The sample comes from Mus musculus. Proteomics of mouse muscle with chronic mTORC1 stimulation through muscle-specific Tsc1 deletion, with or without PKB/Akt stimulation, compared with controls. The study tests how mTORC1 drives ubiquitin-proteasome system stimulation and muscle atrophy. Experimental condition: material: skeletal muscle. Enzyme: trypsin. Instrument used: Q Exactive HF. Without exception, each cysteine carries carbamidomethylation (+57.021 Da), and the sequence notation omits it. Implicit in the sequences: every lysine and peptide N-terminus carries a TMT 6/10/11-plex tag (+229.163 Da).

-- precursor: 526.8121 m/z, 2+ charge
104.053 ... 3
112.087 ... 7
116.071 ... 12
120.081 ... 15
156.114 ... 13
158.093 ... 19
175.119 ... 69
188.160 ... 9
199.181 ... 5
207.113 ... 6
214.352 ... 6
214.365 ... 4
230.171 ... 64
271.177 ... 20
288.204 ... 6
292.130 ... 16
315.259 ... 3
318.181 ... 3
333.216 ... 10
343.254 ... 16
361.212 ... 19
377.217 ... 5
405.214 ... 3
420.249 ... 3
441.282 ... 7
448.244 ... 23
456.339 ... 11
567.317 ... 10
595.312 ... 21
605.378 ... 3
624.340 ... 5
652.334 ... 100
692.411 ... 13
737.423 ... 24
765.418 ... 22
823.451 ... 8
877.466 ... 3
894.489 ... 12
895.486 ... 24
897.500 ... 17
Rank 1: MSFGLLR (confidence 99%)
Calculated monoisotopic mass: 1051.6051 Da; Explained intensity: 76%; Bonds covered: 6 of 6; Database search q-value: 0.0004; Neutral mass: 1051.610 Da
Ions assigned:
- Imm-M, 104.053
- Imm-R-NH3, 112.087
- Imm-F, 120.081
- y1-NH3, 158.093
- y1, 175.119
- intact tag, 230.171
- y2-NH3, 271.177
- y2, 288.204
- int SFG, 292.130
- int FGL, 318.181
- a1, 333.216
- b1, 361.212
- int SFGL, 405.214
- a2, 420.249
- y4-NH3, 441.282
- b2, 448.244
- a3, 567.317
- b3, 595.312
- y5, 605.378
- a4, 624.340
- b4, 652.334
- y6, 692.411
- a5, 737.423
- b5, 765.418